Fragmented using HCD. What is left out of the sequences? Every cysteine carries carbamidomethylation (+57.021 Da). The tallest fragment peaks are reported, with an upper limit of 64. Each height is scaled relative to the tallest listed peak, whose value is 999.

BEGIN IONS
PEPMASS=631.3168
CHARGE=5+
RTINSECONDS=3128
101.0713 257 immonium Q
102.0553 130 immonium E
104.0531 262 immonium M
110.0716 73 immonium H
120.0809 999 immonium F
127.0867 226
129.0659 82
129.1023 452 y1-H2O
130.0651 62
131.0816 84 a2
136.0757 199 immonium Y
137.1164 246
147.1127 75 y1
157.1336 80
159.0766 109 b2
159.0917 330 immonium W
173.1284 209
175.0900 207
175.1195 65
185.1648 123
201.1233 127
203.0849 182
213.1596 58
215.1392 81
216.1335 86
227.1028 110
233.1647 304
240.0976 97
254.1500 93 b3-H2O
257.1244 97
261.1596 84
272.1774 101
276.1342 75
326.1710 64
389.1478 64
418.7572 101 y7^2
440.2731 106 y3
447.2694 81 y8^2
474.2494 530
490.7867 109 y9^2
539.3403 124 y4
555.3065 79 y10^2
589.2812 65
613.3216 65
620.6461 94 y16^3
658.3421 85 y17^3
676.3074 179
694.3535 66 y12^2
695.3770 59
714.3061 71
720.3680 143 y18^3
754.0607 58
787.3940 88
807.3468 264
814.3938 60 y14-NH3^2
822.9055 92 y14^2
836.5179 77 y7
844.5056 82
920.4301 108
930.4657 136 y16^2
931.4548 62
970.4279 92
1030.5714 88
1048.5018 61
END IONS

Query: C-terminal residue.
K, lysine.

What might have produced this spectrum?
- ASLSTFQQMWISKQEYDESGPSIVHRK, high

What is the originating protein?
Actin, cytoplasmic 2 (ACTG1, P63261), residues 347 to 373; the same sequence is also encoded elsewhere (other genes: 6).

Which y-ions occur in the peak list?
y1, y3, y4, y7, y8, y9, y10, y12, y14, y16, y17 and y18.